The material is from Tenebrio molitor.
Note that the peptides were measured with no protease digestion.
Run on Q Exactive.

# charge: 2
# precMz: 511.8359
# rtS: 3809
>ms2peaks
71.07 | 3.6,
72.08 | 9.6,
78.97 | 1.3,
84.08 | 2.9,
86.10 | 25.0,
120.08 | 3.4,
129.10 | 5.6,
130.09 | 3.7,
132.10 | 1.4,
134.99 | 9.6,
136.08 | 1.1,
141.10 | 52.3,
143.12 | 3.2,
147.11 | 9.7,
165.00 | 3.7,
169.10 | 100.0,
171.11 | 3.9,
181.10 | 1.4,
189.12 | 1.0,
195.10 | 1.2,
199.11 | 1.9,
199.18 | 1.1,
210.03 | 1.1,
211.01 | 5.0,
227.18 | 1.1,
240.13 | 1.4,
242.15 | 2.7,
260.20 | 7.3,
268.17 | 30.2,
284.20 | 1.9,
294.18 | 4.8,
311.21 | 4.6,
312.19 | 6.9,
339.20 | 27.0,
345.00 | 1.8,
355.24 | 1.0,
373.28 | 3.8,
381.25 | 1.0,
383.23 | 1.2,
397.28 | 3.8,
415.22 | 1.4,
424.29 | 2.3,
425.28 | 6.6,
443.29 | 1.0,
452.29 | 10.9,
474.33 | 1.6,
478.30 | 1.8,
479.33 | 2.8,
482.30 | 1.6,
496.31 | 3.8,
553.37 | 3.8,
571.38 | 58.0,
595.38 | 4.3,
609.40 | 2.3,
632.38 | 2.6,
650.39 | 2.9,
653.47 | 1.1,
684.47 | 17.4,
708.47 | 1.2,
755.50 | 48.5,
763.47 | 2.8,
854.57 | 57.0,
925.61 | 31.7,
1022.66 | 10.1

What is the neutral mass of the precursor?
Taking the proton mass 1.00728 off the m/z and then multiplying by 2 gives 1021.657 Da.

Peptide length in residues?
10 residues long.

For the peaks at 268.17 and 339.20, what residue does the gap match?
Subtraction gives 71.03, which matches the residue mass of alanine (A) (71.04).

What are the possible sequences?
PAVAIPTLLK
How sure: 99%
Could also be: none close

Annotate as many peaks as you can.
169.10: b_2
571.38: y_5
854.57: y_8
141.10: a_2
755.50: y_7
925.61: y_9
268.17: b_3
339.20: b_4
86.10: Imm-L/I
684.47: y_6
452.29: b_5
1022.66: p
147.11: y_1
72.08: Imm-V
260.20: y_2
312.19: internal-IPT
425.28: internal-IPTL
129.10: y_1-H2O
294.18: internal-IPT-H2O
311.21: a_4
171.11: internal-AV
373.28: y_3
553.37: y_5-H2O
130.09: y_1-NH3
143.12: internal-AV-CO
84.08: Imm-K-NH3
650.39: b_7
763.47: b_8
242.15: internal-AVA
632.38: b_7-H2O
424.29: a_5
199.11: internal-PT
284.20: internal-VAI
474.33: y_4
181.10: internal-PT-H2O
383.23: internal-AIPT
227.18: internal-LL
199.18: internal-LL-CO
355.24: internal-AVAI
381.25: internal-VAIP

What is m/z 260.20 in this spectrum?
m/z 260.20: y_2, the last 2 residues (LK), charge 1+.

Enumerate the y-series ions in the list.
y1, y2, y3, y4, y5, y6, y7, y8 and y9.

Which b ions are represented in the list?
b2, b3, b4, b5, b7 and b8.

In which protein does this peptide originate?
acetyl-CoA C-acetyltransferase (GEV33_013889, A0A8J6H6D4), residues 314 to 323.